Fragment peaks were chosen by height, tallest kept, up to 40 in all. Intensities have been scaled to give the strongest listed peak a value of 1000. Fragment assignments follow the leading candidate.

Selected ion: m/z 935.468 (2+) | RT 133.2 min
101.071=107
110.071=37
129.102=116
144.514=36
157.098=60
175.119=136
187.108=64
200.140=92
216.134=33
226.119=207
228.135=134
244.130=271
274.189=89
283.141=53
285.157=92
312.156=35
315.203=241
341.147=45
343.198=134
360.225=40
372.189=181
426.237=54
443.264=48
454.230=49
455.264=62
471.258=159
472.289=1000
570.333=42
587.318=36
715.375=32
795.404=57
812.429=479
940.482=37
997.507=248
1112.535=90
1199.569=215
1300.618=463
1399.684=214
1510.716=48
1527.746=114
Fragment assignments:
* 101.07 = Q immonium
* 129.10 = GV-CO internal
* 157.10 = GV internal
* 175.12 = y1
* 187.11 = b2
* 200.14 = VQ-CO internal
* 216.13 = a3
* 226.12 = b3-H2O
* 228.14 = VQ internal
* 244.13 = b3
* 274.19 = y2
* 283.14 = GQP internal
* 285.16 = GVQ internal
* 315.20 = a4
* 341.15 = PGAD internal
* 343.20 = b4
* 372.19 = SGVQ internal
* 443.26 = a5
* 454.23 = b5-NH3
* 455.26 = y4-NH3
* 471.26 = b5
* 472.29 = y4
* 587.32 = y5
* 715.38 = y7
* 795.40 = y8-NH3
* 812.43 = y8
* 940.48 = y9
* 997.51 = y10
* 1112.54 = y11
* 1199.57 = y12
* 1300.62 = y13
* 1399.68 = y14
* 1510.72 = y15-NH3
* 1527.75 = y15
Match: VSGVQVTSDGQPGADPTVR (high, 99%)
Chemical formula: C77H128N24O30 | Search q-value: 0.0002 | Observed mass: 1868.921 Da | Order taken from the database: V1-S2, G13-A14, P16-T17

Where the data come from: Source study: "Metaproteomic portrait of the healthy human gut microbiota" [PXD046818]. The sample: organism: human gut metagenome; material: feces; clinical group: healthy. Protease for the digest: trypsin. The peptide ions were fragmented by HCD; the mass spectrometer was orbitrap.